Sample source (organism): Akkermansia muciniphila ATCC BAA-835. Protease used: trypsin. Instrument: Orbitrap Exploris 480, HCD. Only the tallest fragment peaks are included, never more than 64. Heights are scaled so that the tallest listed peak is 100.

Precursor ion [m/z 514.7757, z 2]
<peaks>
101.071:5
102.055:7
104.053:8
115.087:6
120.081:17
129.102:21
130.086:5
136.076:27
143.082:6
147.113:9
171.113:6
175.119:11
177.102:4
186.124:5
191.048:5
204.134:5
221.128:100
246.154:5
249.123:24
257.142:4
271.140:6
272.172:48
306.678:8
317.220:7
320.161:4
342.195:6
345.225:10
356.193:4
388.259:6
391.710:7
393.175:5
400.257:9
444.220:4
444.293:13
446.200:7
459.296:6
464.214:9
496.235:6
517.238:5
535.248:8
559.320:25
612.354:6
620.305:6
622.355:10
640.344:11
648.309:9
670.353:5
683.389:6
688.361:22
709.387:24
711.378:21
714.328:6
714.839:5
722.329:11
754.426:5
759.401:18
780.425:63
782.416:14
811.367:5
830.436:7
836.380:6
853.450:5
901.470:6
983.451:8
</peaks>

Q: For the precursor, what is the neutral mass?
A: First m/z − 1.00728, then × 2: 1027.537 Da.

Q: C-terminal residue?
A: It is lysine (K).

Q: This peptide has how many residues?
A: Residues: 10.

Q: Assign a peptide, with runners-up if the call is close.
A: TFASYAAAVK
Certainty: 0.99

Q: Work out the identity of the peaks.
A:
- 120.081: immonium F
- 129.102: y1-H2O
- 130.086: y1-NH3
- 136.076: immonium Y
- 147.113: y1
- 221.128: a2
- 249.123: b2
- 317.220: y3
- 320.161: b3
- 388.259: y4
- 393.175: ASYA internal
- 459.296: y5
- 622.355: y6
- 709.387: y7
- 780.425: y8